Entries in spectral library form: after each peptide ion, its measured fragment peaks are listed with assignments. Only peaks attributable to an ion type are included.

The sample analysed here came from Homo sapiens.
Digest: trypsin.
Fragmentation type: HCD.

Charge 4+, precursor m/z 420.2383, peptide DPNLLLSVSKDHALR
110.072:80.9 = immonium H
175.119:100.0 = y1+
288.204:25.2 = y2+
327.130:27.7 = b3+
413.730:72.1 = y7++
440.210:28.6 = b4+
463.263:20.8 = y8++
496.302:34.9 = y4+
506.780:69.5 = y9++
553.297:17.1 = b5+
563.326:24.7 = y10++
611.324:31.7 = y5+
826.454:33.5 = y7+
Probability correct: 99%

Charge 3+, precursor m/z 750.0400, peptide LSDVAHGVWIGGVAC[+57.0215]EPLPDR
102.055:14.8 = immonium E
110.072:47.6 = immonium H
133.043:12.9 = immonium C(cam)
143.118:23.3 = internal VA-CO
159.092:26.7 = immonium W
171.113:13.0 = internal VA
173.128:15.6 = a2+
175.119:49.1 = y1+
183.113:9.6 = b2-H2O+
201.124:24.9 = b2+
214.119:9.9 = internal GGV
228.134:11.4 = internal IGG
232.075:11.3 = internal AC[+57.0215]
290.080:11.0 = internal C[+57.0215]E
370.172:10.3 = y3-NH3+
387.197:29.7 = y3+
596.806:12.4 = b12++
597.336:100.0 = y5+
680.336:11.2 = b7+
708.367:14.1 = y6-H2O+
726.379:24.6 = y6+
779.407:23.4 = b8+
886.411:48.0 = y7+
957.447:50.2 = y8+
1056.518:10.3 = y9+
1078.567:16.6 = b10+
1113.537:10.0 = y10+
1170.547:20.2 = y11+
1192.610:35.1 = b12+
Probability correct: 99%

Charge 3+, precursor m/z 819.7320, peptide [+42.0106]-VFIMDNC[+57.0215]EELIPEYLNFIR
175.118:11.9 = y1+
183.149:5.6 = internal IP-CO
199.108:8.0 = internal PE-CO
199.180:3.5 = internal LI-CO
211.144:5.9 = internal IP
215.138:2.6 = internal EL-CO
217.137:2.6 = internal IM-CO
227.103:8.9 = internal PE
227.175:5.6 = internal LI
243.133:2.2 = internal EL
245.132:2.3 = internal IM
259.092:3.2 = internal EE
261.159:14.6 = a2+
289.154:16.2 = b2+
402.239:10.6 = b3+
419.123:5.0 = internal C[+57.0215]EE
526.281:9.5 = y8++
549.313:2.9 = y4+
648.301:5.6 = b5+
662.394:7.7 = y5+
762.356:2.3 = b6+
825.458:16.3 = y6+
922.376:12.3 = b7+
954.500:7.6 = y7+
1051.558:100.0 = y8+
1164.629:7.1 = y9+
1180.447:3.3 = b9+
Probability correct: 99%